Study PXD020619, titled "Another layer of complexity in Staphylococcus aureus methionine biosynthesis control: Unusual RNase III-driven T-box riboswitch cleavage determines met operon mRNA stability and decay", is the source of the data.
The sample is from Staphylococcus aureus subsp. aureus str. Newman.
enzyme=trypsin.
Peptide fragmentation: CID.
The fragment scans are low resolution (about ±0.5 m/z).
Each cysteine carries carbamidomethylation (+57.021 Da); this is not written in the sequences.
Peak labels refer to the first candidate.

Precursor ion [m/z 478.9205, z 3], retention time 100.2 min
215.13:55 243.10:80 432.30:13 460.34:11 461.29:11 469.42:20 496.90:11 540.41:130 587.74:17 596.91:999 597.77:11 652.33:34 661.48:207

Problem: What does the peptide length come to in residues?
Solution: It contains 12 residues.

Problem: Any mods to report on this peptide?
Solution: Yes. Modification entry: a heavy SILAC label on R12.

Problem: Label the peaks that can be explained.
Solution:
m/z 540.41: y9²⁺
m/z 596.91: y10²⁺ +L
m/z 661.48: y11²⁺ +E
m/z 243.10: b2 +IE
m/z 469.42: b8²⁺
m/z 652.33: y11-H2O²⁺
m/z 215.13: a2

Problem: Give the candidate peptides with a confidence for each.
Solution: IELSEVEHALER(+10.01) [99%]

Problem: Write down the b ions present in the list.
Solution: b2 and b8.

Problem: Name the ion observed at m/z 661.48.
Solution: Identity of m/z 661.48: y11²⁺ - the last 11 residues (ELSEVEHALER), charge 2+.

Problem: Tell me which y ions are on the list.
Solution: y9, y10 and y11.